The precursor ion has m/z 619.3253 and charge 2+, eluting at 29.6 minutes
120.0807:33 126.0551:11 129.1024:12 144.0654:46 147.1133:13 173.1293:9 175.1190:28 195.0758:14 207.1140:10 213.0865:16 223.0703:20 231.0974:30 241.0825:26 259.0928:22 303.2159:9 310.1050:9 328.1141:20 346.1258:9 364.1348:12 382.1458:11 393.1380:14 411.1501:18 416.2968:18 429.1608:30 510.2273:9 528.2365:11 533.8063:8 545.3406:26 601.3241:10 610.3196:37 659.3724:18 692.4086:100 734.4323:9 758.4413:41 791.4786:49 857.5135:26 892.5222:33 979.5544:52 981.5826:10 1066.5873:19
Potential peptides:
- (ac)-ESSTVFELKR [99%]
Modified residues: acetylation on the N-terminus; Monoisotopic mass: 1236.6350 Da; Precursor error: +0.8 ppm; Bond coverage: 9 of 9; Species: Homo sapiens
Peaks accounted for:
175.1190: y1
303.2159: y2
416.2968: y3
545.3406: y4
692.4086: y5
791.4786: y6
892.5222: y7
979.5544: y8
1066.5873: y9
533.8063: y9 2+
259.0928: b2
346.1258: b3
241.0825: b2-H2O
328.1141: b3-H2O
429.1608: b4-H2O
528.2365: b5-H2O
144.0654: a1
231.0974: a2
610.3196: precursor-H2O 2+
120.0807: F immonium

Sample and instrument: The sample was prepared from Homo sapiens. The digestion used trypsin. Which fragmentation method? HCD.